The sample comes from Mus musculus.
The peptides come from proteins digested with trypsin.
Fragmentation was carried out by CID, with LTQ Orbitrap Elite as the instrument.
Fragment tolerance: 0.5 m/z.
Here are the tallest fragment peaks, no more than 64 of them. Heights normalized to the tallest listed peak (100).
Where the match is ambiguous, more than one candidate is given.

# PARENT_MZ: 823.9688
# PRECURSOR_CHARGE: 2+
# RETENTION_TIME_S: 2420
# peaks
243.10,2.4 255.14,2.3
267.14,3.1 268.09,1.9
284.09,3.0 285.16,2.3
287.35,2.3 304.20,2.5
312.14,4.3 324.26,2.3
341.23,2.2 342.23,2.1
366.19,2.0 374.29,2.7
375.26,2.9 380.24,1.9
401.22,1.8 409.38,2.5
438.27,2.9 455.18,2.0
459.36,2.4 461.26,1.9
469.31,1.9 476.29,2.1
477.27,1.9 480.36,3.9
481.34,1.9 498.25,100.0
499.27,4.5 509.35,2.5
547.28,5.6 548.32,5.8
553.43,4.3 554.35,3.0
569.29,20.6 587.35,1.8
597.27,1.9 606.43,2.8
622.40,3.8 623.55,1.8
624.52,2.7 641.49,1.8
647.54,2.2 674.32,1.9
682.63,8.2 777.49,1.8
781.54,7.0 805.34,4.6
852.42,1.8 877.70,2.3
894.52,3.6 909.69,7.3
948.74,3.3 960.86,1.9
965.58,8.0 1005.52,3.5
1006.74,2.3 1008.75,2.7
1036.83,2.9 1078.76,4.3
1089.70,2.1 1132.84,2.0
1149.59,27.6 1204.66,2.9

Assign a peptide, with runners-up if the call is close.
LAPANTAVQVIAPPER (confident)

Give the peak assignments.
y2 304.20, y3 401.22, y4 498.25, y5 569.29, y6 682.63, y7 781.54, y8 909.69, y9 1008.75, b10 965.58, b11 1078.76, b12 1149.59, y4-H2O 480.36, b7-NH3 622.40, y4 isotope 499.27, b7-NH3 isotope 623.55

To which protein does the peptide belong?
Actin-related protein T3 (Actrt3, Q8BXF8), residues 314 to 329.

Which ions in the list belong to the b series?
b10, b11 and b12.